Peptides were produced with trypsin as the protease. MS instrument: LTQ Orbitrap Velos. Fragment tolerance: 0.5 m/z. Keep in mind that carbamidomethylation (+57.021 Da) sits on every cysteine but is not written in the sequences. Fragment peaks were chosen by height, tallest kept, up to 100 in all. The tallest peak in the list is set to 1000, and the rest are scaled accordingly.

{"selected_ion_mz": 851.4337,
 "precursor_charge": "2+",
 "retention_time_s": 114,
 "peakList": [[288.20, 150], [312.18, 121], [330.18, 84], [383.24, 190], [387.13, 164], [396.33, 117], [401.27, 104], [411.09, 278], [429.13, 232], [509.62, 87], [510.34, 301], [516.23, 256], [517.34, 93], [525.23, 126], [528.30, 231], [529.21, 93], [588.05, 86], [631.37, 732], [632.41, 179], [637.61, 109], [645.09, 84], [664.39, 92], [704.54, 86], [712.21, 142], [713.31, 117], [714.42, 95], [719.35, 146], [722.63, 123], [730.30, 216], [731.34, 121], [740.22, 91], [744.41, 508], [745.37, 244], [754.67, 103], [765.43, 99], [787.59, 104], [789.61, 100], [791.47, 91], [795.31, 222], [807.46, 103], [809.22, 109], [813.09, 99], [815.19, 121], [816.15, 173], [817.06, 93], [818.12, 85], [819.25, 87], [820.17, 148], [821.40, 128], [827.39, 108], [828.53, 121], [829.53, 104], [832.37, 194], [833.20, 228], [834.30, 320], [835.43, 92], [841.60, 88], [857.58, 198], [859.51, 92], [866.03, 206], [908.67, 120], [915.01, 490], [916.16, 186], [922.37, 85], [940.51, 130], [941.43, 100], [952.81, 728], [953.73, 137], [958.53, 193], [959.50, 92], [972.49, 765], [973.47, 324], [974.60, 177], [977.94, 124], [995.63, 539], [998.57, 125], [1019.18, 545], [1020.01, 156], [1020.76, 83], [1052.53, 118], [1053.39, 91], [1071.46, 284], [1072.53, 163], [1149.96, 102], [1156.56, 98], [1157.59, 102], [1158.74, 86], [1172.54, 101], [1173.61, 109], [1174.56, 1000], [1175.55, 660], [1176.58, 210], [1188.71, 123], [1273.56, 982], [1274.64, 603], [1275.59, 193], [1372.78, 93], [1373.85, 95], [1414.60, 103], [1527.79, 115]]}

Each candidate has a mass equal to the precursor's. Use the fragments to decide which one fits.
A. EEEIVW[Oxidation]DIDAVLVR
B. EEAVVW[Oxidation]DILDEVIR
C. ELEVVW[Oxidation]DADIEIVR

B, EEAVVW[Oxidation]DILDEVIR. A count of matched b and y ions gives 3 for A, 21 for B and 7 for C.

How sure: good, 90%
Peak labels:
y2 +IR	288.20
y3 +V	387.13
y4 +E	516.23
y5 +D	631.37
y6 +L	744.41
y7 +I	857.58
y8 +D	972.49
y9 +W[Oxidation]	1174.56
y10 +V	1273.56
y11 +V	1372.78
b3 +EEA	330.18
b4 +V	429.13
b5 +V	528.30
b6 +W[Oxidation]	730.30
b8 +DI	958.53
b9 +L	1071.46
b12 +DEV	1414.60
b13 +I	1527.79
y9-H2O	1156.56
y9-NH3	1157.59
b4-H2O	411.09
b6-H2O	712.21
b7-H2O	827.39
y4 isotope	517.34
b5 isotope	529.21
y5 isotope	632.41
b6 isotope	731.34
y6 isotope	745.37
b8 isotope	959.50
y8 isotope	973.47
b9 isotope	1072.53
y9-NH3 isotope	1158.74
y9 isotope	1175.55
y10 isotope	1274.64
y11 isotope	1373.85